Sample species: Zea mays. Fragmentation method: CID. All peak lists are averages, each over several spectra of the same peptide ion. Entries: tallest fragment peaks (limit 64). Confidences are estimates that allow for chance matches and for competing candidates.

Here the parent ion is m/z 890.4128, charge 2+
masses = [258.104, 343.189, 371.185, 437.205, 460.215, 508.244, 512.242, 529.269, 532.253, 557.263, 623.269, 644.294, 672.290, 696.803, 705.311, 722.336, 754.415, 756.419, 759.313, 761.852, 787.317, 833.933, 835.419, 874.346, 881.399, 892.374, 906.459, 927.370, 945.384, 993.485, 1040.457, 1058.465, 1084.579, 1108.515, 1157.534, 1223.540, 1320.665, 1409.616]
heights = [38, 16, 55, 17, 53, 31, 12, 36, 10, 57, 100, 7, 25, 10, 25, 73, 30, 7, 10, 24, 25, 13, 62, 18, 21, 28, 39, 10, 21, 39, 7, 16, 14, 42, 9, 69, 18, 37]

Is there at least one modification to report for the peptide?
Nope.

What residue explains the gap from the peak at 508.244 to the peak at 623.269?
They sit 115.025 apart, and that matches aspartate (D) (residue mass 115.027).

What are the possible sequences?
GAELWDDSALVDAFDR (0.99)

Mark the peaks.
* 258.104 = b(3)
* 343.189 = a(4)
* 371.185 = b(4)
* 437.205 = y(3)
* 508.244 = y(4)
* 529.269 = a(5)
* 557.263 = b(5)
* 623.269 = y(5)
* 644.294 = a(6)
* 672.290 = b(6)
* 696.803 = y(12)-NH3²⁺
* 705.311 = y(12)²⁺
* 722.336 = y(6)
* 759.313 = a(7)
* 761.852 = y(13)²⁺
* 787.317 = b(7)
* 835.419 = y(7)
* 874.346 = b(8)
* 881.399 = prec-H2O²⁺
* 906.459 = y(8)
* 927.370 = b(9)-H2O
* 945.384 = b(9)
* 993.485 = y(9)
* 1040.457 = b(10)-H2O
* 1058.465 = b(10)
* 1108.515 = y(10)
* 1157.534 = b(11)
* 1223.540 = y(11)
* 1409.616 = y(12)

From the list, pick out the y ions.
y3, y4, y5, y6, y7, y8, y9, y10, y11, y12 and y13.